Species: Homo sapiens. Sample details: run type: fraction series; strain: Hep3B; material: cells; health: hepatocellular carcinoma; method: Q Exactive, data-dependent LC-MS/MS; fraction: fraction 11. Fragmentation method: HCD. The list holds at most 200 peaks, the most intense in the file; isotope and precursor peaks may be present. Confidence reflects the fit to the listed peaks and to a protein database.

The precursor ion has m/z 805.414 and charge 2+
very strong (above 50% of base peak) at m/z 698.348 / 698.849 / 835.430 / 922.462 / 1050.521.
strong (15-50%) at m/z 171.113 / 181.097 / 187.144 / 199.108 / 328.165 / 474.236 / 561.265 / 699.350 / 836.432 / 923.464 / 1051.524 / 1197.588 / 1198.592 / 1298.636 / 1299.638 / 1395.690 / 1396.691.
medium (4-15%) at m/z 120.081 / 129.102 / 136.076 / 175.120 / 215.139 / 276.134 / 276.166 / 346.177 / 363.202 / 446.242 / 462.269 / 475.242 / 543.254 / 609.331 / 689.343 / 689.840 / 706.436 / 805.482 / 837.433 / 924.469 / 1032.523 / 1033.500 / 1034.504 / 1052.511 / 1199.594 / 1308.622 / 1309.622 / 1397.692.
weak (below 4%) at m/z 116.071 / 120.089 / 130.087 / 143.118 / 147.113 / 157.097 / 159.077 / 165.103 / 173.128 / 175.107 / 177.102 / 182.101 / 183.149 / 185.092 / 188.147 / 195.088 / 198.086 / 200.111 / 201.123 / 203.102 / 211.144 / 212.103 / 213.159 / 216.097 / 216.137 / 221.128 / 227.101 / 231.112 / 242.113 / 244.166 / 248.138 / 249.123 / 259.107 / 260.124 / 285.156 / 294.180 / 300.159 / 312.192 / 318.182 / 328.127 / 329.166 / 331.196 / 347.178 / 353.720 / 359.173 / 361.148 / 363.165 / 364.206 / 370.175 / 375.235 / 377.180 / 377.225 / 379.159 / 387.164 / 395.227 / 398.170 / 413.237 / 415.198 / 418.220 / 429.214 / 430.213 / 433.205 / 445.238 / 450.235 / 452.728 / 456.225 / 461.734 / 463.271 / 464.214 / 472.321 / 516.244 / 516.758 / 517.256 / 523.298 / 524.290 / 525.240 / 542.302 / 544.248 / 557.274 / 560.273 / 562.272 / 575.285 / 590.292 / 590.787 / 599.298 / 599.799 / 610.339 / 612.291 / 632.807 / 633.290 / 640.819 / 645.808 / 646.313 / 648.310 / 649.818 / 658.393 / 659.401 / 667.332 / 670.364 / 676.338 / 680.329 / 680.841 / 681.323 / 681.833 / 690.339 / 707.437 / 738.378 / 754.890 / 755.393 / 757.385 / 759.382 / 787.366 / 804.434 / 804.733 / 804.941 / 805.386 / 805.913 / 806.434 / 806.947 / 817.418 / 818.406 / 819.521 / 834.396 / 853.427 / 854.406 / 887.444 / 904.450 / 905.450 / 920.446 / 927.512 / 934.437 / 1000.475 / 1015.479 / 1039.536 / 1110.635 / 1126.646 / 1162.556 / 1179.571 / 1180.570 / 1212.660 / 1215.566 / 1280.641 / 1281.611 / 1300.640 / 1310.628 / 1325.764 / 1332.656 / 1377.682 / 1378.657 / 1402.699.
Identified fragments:
y1 +R 175.120
y2 +T 276.166
y3 +V 375.235
y4 +S 462.269
y5 +F 609.331
y6 +E 738.378
y7 +P 835.430
y7^2 418.220
y8 +S 922.462
y8^2 461.734
y9 +Q 1050.521
y10 +F 1197.588
y10^2 599.298
y11 +T 1298.636
y11^2 649.818
y12 +P 1395.690
y12^2 698.348
y13^2 +L 754.890
b2 +TL 215.139
b3 +P 312.192
b4 +T 413.237
y4-17 445.238
y7-18 817.418
y7-17 818.406
y8-18 904.450
y8-18^2 452.728
y9-17 1033.500
y9-18^2 516.758
y9-17^2 517.256
y10-18 1179.571
y10-17 1180.570
y10-18^2 590.292
y11-17 1281.611
y11-18^2 640.819
y12-18 1377.682
y12-17 1378.657
y12-18^2 689.343
b3-18 294.180
b4-18 395.227
b5-18 542.302
b7-18 757.385
a2 187.144
internal SP-28 157.097
internal PT-28 171.113
internal VT-28 173.128
internal PT-18 181.097
internal LP-28 183.149
internal SP 185.092
internal QS-18 198.086
internal PT 199.108
internal VT 201.123
internal LP 211.144
internal QS 216.097
internal TF-28 221.128
internal PE 227.101
internal TF-18 231.112
internal FQ-28 248.138
internal TF 249.123
internal FQ 276.134
internal PTF-18 328.165
internal PTF 346.177
internal TFQ-18 359.173
internal FQS 363.165
internal TFQ 377.180
internal TFQS 464.214
internal PTFQ 474.236
internal PEFSV 560.273
internal PTFQS 561.265
immonium F 120.081
internal PT-18 M+1 182.101
a2 M+1 188.147
internal PT M+1 200.111
internal PTF-18 M+1 329.166
internal PTF M+1 347.178
y4 M+1 463.271
internal PTFQ M+1 475.242
internal PTFQS M+1 562.272
y10^2 M+1 599.799
y5 M+1 610.339
y12-18^2 M+1 689.840
y12-18^2 M+2 690.339
y12^2 M+1 698.849
y12^2 M+2 699.350
y7 M+1 836.432
y7 M+2 837.433
y8-18 M+1 905.450
y8 M+1 923.464
y8 M+2 924.469
y9-17 M+1 1034.504
y9 M+1 1051.524
y10 M+1 1198.592
y10 M+2 1199.594
y11 M+1 1299.638
y11 M+2 1300.640
y12 M+1 1396.691
y12 M+2 1397.692
Proposed peptide: TLPTFQSPEFSVTR (0.99)
Intensity explained: 85% | Neutral mass: 1608.813 Da | Order not fixed by the main ion series: none